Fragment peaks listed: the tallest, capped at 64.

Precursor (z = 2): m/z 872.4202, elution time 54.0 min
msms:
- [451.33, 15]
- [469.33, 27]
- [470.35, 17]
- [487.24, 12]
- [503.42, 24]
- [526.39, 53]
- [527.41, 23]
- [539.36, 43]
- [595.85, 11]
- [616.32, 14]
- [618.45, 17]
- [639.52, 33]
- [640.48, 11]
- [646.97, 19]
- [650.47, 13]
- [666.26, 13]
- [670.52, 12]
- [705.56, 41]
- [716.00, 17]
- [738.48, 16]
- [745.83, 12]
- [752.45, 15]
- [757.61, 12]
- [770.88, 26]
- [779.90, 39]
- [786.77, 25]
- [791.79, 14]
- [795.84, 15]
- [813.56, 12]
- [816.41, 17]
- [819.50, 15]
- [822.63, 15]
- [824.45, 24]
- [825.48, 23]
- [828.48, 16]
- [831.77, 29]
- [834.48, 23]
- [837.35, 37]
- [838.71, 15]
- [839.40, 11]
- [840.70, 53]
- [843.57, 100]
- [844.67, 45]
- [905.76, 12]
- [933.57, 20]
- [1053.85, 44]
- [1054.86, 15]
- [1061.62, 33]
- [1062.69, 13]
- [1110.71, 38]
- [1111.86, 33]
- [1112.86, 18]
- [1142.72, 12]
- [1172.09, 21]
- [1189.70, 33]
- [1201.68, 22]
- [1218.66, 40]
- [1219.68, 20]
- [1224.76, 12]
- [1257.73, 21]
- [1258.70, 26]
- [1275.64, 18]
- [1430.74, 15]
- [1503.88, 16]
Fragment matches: 469.33 y5, 526.39 y6 +G, 639.52 y7 +I, 843.57 y9 +GF, 1053.85 y11 +PI, 1110.71 y12 +G, 1257.73 y13 +M(ox), 487.24 b5, 1218.66 b12, 1275.64 b13 +G, 451.33 y5-H2O, 616.32 b6-H2O, 1201.68 b12-NH3, 1258.70 b13-NH3, 640.48 y7 13C, 844.67 y9 13C, 1054.86 y11 13C, 1111.86 y12 13C, 1219.68 b12 13C
Proposed peptide: GEQGDM(ox)GPIGFIGPPGAK
Estimated probability: 0.90
Modified residues: oxidation on M6; Monoisotopic mass: 1742.8298 Da; Mass error: -2.2 ppm; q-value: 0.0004; From protein: Viking, isoform A (vkg, Q9VMV5); Organism: Drosophila melanogaster; Measured neutral mass: 1742.826 Da; Order not fixed by the main ion series: G1-D5, P8-I9, G10-F11, P14-K18

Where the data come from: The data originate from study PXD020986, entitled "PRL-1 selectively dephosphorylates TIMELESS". The sample material stems from Drosophila melanogaster. Sample conditions: strain: S2; material: cells, immunoprecipitated gel band. Proteolysis: trypsin. Note that the data were acquired on LTQ Orbitrap Elite with CID fragmentation. Low-resolution MS/MS; allow 0.5 m/z on fragment masses.